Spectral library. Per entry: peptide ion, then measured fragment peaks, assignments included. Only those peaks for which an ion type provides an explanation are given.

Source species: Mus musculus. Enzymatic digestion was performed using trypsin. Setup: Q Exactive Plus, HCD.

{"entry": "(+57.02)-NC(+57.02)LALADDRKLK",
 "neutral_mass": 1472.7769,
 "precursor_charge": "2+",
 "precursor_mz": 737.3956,
 "Mz": [129.102,144.077,147.113,304.107,332.100,428.157,445.186,516.222,659.416,728.388,774.447,845.482,958.566,1029.599,1142.668],
 "abundance": [446,296,337,233,999,242,375,500,324,171,202,730,535,653,427],
 "label": ["y1-H2O","a1","y1","a2","b2","b3-NH3","b3","b4","y5","parent-H2O^2","y6","y7","y8","y9","y10"]}
Reliability: high, 85%